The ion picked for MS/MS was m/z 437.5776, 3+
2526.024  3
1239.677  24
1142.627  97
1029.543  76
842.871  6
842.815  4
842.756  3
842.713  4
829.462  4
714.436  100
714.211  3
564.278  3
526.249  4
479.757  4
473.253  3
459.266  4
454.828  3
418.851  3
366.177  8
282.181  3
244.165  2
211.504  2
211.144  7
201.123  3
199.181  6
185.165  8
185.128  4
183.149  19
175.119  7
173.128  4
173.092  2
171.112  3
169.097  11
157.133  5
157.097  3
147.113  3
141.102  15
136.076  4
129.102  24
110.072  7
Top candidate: APLAEDVRGNLR
How sure: 0.99
Close rivals: nothing close
Formula: C55H95N19O18 | Bonds covered: 8 of 11 | Protein match: Apolipoprotein A-IV (APOA4, P06727) | Position in protein: 268-279 | Taxon: Homo sapiens | Order not fixed by the main ion series: V7-R8, G9-L11
Peak annotations:
175.12: y1+
459.27: y4+
714.44: y6+
829.46: y7+
479.76: y8++
1029.54: y9+
1142.63: y10+
1239.68: y11+
169.10: b2+
282.18: b3+
141.10: a2+
157.13: LA-CO internal
183.15: PL-CO internal
185.13: LA internal
211.14: PL internal
526.25: PLAED internal

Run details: Source species: Homo sapiens. Sample details: material: wound fluid; method: Q Exactive HF-X, label free, data-dependent acquisition. The peptides went into the measurement without being digested by a protease.